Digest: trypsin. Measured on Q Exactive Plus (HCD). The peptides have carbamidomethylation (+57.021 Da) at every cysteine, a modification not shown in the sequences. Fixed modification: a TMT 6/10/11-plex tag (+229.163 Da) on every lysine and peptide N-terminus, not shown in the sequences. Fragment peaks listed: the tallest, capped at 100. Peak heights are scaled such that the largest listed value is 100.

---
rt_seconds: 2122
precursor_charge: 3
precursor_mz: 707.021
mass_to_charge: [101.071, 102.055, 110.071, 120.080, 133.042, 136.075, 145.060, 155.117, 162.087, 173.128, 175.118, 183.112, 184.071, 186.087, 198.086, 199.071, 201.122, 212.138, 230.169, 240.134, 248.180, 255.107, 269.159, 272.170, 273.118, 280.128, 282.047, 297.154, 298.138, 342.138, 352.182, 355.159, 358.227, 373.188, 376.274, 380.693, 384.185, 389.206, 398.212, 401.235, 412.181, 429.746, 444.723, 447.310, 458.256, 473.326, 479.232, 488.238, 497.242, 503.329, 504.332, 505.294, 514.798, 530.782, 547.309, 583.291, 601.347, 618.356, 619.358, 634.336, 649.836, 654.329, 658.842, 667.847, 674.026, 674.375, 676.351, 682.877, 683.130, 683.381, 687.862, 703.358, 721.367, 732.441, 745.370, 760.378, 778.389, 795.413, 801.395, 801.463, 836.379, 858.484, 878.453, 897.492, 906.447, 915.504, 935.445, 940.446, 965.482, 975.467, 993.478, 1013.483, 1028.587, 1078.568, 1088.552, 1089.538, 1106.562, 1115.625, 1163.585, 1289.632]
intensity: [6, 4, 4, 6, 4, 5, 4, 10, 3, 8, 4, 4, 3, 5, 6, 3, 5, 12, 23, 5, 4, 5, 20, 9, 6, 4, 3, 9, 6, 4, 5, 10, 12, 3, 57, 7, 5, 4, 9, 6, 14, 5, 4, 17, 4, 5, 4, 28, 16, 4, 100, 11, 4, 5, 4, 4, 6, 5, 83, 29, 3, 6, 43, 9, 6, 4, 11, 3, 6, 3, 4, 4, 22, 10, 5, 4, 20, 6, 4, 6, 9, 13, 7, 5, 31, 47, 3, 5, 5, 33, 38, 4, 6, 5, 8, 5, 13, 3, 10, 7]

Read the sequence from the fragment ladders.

The precursor at m/z 707.021, charge 3+, has a neutral mass of 2118.041 Da.

y ions, from the C-terminus, starting at water plus a proton (19.018):
y1 376.274: +357.256 = K(+229.16)
y2 447.310: +71.036 = A
y3 504.332: +57.022 = G
y4 619.358: +115.026 = D
y5 732.441: +113.083 = L/I
y ion 1013.483: +281.042 = an unread stretch
Step from the final y ion to the whole peptide (MH+): 1105.57 = an unread stretch

b series read N-terminus first; origin at a proton (1.007):
b1 358.227: +357.220 = Q with the terminal +229.16
b2 505.294: +147.067 = F
b3 634.336: +129.042 = E
b4 721.367: +87.031 = S
b5 778.389: +57.022 = G
b6 906.447: +128.058 = Q
b7 993.478: +87.031 = S
b8 1106.562: +113.084 = L/I
b9 1163.585: +57.023 = G

b 1163.585 plus y 732.441 differs from the neutral mass plus two protons by 224.03 = an unread stretch

What the steps support is QFESGQSLG[gap 224.03]LDGAK; they leave the rest open. Each L may be isoleucine.

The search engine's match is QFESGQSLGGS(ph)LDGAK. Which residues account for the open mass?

224.03 = GS(ph) (calculated 224.020)
The whole peptide comes to 2118.040 Da, against 2118.041 measured.

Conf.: 99%
Explained peaks: immonium Q = 101.07 | immonium E = 102.06 | immonium F = 120.08 | int. SG = 145.06 | int. SL-CO = 173.13 | int. SL-H2O = 183.11 | int. GQ = 186.09 | int. SL = 201.12 | cleaved tag = 230.17 | int. SGQ-H2O = 255.11 | int. SGQ = 273.12 | int. GGS(ph) = 282.05 | b1 = 358.23 | y1 = 376.27 | y6-H3PO4^2 = 401.24 | y7-H3PO4^2 = 429.75 | y2 = 447.31 | y8-H3PO4^2 = 458.26 | y3 = 504.33 | b2 = 505.29 | y9-H3PO4^2 = 514.80 | y4-H2O = 601.35 | y4 = 619.36 | b3 = 634.34 | b4-H2O = 703.36 | b4 = 721.37 | y5 = 732.44 | b5-H2O = 760.38 | b5 = 778.39 | y6-H3PO4 = 801.46 | y7-H3PO4 = 858.48 | a6 = 878.45 | b6 = 906.45 | y8-H3PO4 = 915.50 | a7 = 965.48 | b7-H2O = 975.47 | b7 = 993.48 | y8 = 1013.48 | y9-H3PO4 = 1028.59 | a8 = 1078.57 | b8-H2O = 1088.55 | b8-NH3 = 1089.54 | b8 = 1106.56 | y10-H3PO4 = 1115.63 | b9 = 1163.59 | b11-H3PO4 = 1289.63